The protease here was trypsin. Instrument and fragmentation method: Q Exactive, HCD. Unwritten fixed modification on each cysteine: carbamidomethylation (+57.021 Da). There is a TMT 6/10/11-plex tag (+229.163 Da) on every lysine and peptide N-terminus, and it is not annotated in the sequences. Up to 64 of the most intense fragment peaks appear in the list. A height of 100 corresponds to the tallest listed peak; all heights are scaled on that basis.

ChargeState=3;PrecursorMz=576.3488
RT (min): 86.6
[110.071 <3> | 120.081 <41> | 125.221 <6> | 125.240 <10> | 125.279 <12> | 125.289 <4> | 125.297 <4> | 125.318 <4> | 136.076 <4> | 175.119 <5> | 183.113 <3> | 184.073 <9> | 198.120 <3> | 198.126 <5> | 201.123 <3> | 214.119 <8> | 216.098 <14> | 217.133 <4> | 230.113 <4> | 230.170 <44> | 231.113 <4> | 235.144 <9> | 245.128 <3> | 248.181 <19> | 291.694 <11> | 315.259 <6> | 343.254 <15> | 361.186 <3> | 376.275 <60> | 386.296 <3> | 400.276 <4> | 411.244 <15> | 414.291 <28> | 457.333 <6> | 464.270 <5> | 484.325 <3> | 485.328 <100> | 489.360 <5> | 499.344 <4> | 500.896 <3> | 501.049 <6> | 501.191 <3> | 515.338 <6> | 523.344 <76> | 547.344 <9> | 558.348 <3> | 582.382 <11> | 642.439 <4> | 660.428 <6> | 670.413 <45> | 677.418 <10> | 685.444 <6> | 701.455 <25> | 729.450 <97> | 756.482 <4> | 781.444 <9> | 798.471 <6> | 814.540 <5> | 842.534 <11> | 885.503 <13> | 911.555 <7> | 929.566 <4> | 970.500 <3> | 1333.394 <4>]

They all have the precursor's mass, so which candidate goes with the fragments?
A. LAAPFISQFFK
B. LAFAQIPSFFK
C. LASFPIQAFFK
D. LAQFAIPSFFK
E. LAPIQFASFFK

Best fit: A

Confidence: almost certain
Peak assignments:
376.275	y1
523.344	y2
670.413	y3
798.471	y4
885.503	y5
343.254	b1
414.291	b2
485.328	b3
582.382	b4
729.450	b5
842.534	b6
929.566	b7
781.444	y4-NH3
911.555	b7-H2O
315.259	a1
386.296	a2
457.333	a3
701.455	a5
814.540	a6
183.113	int(IS-H2O)
201.123	int(IS)
216.098	int(SQ)
217.133	int(PF-CO)
245.128	int(PF)
120.081	imm F
230.170	cleaved tag